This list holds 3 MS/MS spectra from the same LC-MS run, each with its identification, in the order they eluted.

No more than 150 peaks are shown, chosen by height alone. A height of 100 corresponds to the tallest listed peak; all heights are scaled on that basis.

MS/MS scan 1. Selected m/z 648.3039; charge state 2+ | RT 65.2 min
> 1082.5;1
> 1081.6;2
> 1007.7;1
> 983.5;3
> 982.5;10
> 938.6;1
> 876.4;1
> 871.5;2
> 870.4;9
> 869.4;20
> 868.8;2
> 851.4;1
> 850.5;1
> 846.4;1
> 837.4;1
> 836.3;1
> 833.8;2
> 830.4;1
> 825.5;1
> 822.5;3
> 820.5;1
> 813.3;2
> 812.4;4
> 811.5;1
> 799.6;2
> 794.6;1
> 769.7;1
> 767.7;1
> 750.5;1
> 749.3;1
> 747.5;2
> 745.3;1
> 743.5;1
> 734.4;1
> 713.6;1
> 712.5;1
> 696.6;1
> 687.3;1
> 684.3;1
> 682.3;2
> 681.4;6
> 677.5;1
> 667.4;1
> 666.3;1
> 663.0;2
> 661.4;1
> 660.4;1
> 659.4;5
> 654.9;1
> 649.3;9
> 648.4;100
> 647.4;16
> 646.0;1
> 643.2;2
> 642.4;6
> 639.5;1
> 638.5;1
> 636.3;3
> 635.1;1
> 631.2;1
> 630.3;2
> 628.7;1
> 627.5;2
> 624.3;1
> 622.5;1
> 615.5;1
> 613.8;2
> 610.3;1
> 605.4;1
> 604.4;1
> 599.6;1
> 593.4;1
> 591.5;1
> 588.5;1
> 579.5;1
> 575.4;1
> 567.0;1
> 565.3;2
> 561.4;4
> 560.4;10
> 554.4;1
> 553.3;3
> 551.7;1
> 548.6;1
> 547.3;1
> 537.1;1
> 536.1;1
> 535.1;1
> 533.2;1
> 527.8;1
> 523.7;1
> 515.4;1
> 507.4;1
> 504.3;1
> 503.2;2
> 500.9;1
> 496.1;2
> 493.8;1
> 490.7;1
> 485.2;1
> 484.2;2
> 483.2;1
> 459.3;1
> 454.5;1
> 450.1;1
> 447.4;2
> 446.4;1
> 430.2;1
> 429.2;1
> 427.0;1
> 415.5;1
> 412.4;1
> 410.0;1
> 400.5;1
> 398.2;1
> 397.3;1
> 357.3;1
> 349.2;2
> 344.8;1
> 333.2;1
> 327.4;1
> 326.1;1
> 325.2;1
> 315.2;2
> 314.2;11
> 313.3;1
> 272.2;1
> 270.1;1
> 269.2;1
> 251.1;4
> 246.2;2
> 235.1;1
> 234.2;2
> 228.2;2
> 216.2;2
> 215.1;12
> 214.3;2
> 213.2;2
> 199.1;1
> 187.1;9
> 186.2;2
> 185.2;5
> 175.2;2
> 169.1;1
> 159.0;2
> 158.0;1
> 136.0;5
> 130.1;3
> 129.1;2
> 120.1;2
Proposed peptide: DVVIGMGACTDSK
Certainty: very likely, 90%
Peak annotations:
mz,ion
234.2,y2+ +SK
349.2,y3+ +D
553.3,y5+ +CT
624.3,y6+ +A
681.4,y7+ +G
812.4,y8+ +M
869.4,y9+ +G
982.5,y10+ +I
1081.6,y11+ +V
215.1,b2+ +DV
314.2,b3+ +V
484.2,b5+ +IG
743.5,b8+ +MGA
846.4,b9+ +C
129.1,y1-H2O+
130.1,y1-NH3+
187.1,a2+
554.4,y5+ iso1
682.3,y7+ iso1
813.3,y8+ iso1
870.4,y9+ iso1
983.5,y10+ iso1
1082.5,y11+ iso1

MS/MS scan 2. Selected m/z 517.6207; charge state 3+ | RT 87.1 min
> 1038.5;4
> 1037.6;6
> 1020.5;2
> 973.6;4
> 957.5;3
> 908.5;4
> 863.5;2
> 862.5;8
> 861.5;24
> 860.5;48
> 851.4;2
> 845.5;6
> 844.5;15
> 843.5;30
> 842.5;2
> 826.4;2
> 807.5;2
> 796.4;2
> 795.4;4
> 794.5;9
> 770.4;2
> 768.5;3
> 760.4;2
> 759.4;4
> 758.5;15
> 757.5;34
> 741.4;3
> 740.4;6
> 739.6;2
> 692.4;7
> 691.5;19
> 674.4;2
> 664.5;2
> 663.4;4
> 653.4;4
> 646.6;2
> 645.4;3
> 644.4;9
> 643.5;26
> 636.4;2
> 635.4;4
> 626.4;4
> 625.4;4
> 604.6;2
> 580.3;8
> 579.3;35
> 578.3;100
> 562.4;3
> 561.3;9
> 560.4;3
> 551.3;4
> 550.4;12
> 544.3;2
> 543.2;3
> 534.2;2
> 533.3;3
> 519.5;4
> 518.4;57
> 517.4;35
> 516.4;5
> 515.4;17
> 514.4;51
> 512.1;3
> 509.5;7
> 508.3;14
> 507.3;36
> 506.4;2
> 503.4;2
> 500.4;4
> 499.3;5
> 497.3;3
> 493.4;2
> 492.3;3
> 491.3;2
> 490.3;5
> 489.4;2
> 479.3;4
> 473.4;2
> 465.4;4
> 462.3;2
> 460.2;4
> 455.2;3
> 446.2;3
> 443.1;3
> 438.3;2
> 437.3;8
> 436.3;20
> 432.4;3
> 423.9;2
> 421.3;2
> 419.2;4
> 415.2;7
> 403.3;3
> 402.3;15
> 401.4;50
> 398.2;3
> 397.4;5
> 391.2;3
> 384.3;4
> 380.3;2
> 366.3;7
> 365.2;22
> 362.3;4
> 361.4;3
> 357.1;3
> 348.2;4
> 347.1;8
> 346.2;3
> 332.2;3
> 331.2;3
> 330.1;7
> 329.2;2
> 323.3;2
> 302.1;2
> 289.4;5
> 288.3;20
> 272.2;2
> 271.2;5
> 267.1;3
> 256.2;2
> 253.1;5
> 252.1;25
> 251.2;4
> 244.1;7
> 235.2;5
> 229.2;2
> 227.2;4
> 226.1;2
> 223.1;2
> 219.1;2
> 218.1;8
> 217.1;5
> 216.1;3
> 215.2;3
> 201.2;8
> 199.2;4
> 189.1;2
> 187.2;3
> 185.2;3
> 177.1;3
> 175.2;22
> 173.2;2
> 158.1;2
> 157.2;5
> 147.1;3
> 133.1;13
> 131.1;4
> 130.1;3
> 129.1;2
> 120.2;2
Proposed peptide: NHLAAAICNELLLR
Certainty: very likely, 90%
Peak annotations:
mz,ion
175.2,y1+ +R
288.3,y2+ +L
401.4,y3+ +L
514.4,y4+ +L
643.5,y5+ +E
757.5,y6+ +N
860.5,y7+ +C
973.6,y8+ +I
252.1,b2+ +NH
365.2,b3+ +L
436.3,b4+ +A
507.3,b5+ +A
578.3,b6+ +A
691.5,b7+ +I
794.5,b8+ +C
908.5,b9+ +N
1037.6,b10+ +E
843.5,y7-NH3+
561.3,b6-NH3+
550.4,a6+
366.3,b3+ iso1
402.3,y3+ iso1
437.3,b4+ iso1
508.3,b5+ iso1
515.4,y4+ iso1
562.4,b6-NH3+ iso1
579.3,b6+ iso1
644.4,y5+ iso1
692.4,b7+ iso1
758.5,y6+ iso1
795.4,b8+ iso1
844.5,y7-NH3+ iso1
861.5,y7+ iso1
1038.5,b10+ iso1

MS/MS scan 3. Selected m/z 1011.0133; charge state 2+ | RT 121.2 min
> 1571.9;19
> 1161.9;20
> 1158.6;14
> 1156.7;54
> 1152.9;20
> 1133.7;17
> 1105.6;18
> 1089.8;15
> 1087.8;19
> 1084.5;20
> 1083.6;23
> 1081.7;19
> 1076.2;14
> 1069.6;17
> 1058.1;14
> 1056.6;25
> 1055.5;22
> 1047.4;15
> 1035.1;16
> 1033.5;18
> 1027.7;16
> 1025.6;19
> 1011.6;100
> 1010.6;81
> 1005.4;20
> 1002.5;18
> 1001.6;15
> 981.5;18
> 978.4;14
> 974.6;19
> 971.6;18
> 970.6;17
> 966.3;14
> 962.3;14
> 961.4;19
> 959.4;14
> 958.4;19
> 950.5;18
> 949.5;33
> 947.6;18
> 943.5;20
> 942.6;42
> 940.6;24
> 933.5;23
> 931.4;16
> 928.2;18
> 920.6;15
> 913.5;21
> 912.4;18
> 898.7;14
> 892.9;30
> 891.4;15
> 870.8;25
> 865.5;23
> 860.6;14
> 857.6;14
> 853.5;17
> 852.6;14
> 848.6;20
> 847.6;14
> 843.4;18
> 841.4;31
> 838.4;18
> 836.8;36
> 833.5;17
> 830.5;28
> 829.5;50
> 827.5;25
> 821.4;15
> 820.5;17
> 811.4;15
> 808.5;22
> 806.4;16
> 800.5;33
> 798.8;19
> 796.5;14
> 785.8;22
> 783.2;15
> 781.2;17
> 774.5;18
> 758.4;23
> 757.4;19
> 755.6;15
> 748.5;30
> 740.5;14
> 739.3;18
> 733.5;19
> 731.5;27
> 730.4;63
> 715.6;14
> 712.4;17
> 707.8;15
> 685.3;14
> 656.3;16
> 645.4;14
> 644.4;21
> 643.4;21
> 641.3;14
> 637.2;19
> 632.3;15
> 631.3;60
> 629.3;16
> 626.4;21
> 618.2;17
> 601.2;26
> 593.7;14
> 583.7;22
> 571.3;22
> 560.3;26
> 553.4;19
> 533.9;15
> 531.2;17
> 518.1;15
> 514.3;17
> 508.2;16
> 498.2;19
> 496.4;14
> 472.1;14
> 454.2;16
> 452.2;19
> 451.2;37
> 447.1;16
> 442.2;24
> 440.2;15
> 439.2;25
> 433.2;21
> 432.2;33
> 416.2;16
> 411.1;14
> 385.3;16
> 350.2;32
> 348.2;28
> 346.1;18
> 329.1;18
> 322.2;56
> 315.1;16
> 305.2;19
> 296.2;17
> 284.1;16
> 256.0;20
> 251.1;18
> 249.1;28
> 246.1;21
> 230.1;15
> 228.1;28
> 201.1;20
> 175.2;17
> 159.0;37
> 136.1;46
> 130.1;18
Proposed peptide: WYTPDAMTLLVVGNVDAR
Certainty: near certain, 99%
Modifications: none | Elemental formula: C91H141N23O27S | Calculated mass: 2020.0088 Da | Mass error: +1.6 ppm
Peak annotations:
mz,ion
175.2,y1+ +R
246.1,y2+ +A
631.3,y6+
730.4,y7+ +V
829.5,y8+ +V
942.6,y9+ +L
1055.5,y10+ +L
1156.7,y11+ +T
350.2,b2+ +WY
451.2,b3+ +T
865.5,b7+
966.3,b8+ +T
712.4,y7-H2O+
322.2,a2+
136.1,immonium Y
632.3,y6+ iso1
731.5,y7+ iso1
830.5,y8+ iso1
943.5,y9+ iso1

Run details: Enzyme: trypsin. The instrument in this experiment was Orbitrap Fusion; ions were fragmented by HCD. Expect fragment mass errors of up to 0.5 m/z.